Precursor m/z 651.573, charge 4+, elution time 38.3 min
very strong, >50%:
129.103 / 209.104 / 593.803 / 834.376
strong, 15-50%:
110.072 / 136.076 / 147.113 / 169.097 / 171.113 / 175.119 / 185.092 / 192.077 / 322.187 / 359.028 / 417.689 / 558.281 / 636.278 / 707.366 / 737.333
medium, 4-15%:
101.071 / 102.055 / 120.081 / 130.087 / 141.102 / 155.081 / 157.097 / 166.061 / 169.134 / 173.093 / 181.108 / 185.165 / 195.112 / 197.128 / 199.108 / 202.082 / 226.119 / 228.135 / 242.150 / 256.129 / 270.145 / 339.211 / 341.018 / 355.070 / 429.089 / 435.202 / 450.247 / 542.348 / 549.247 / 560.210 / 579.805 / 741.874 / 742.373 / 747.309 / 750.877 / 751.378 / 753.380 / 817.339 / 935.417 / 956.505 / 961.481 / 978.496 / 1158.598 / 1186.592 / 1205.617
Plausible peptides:
#1 AHLQPREEPGALNSPATPTSNC(cam)QK, 0.99
Monoisotopic mass: 2602.2558 Da
Cleavages seen: 15 of 23
Source protein: DENN domain-containing protein 1C (DENND1C, Q8IV53)
Organism: Homo sapiens
Order not shown by the fragments: A1-H2, P5-E8, P9-G10, L12-N13, P15-A16, C22-Q23
Fragment matches:
m/z 147.113: y1
m/z 435.202: y3
m/z 549.247: y4
m/z 636.278: y5
m/z 737.333: y6
m/z 834.376: y7
m/z 417.689: y7 2+
m/z 935.417: y8
m/z 209.104: b2
m/z 322.187: b3
m/z 450.247: b4
m/z 961.481: b8
m/z 558.281: b10 2+
m/z 1186.592: b11
m/z 593.803: b11 2+
m/z 707.366: b13 2+
m/z 750.877: b14 2+
m/z 129.103: y1-H2O
m/z 130.087: y1-NH3
m/z 817.339: y7-NH3
m/z 741.874: b14-H2O 2+
m/z 742.373: b14-NH3 2+
m/z 181.108: a2
m/z 1158.598: a11
m/z 141.102: internal-PA-CO
m/z 155.081: internal-PG
m/z 157.097: internal-SP-CO
m/z 169.097: internal-PA
m/z 171.113: internal-TP-CO
m/z 173.093: internal-AT
m/z 185.092: internal-SP
m/z 199.108: internal-TP
m/z 202.082: internal-NS
m/z 226.119: internal-QP
m/z 228.135: internal-LN
m/z 242.150: internal-LQ
m/z 256.129: internal-SPA
m/z 270.145: internal-PAT
m/z 560.210: internal-PTSNC(cam)
m/z 101.071: imm. Q
m/z 102.055: imm. E
m/z 110.072: imm. H

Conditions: Sample: Homo sapiens. Recorded for this sample: material: peripheral blood mononuclear cells; treatment: inflammatory stimulation; extract: cytoplasmic protein fraction; method: Q Exactive, shotgun LC-MS/MS. Digestion: trypsin. Fragmentation technique: HCD.